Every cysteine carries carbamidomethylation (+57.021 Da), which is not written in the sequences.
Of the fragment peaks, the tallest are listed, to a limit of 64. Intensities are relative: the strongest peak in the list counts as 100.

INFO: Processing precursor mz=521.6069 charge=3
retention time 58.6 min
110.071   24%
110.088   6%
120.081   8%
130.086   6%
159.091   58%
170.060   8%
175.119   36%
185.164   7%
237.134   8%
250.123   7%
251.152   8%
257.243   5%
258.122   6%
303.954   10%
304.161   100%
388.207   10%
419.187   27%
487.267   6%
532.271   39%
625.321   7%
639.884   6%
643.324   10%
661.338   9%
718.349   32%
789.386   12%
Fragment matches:
175.12	y1
304.16	y2
419.19	y3
532.27	y4
718.35	y5
789.39	y6
251.15	b2
388.21	b3
661.34	b6
643.32	b6-H2O
237.13	int HV
258.12	int AW
110.07	imm(H)
159.09	imm(W)
ID: LHHVSSLAWLDER
Est. probability: 99%
Monoisotopic mass: 1561.8001 Da; Matched intensity: 83%; Bonds covered: 9 of 12; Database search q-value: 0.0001; Organism: Felis catus; Precursor neutral mass: 1561.799 Da; Residues the ladder does not order: L1-H2, V4-S6

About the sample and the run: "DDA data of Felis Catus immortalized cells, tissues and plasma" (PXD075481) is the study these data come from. Material from Felis catus was analysed. The sample: material: brain tissue; health: healthy. Proteins were cut into peptides with trypsin. The measurements used Q Exactive HF as the mass spectrometer and HCD for fragmentation.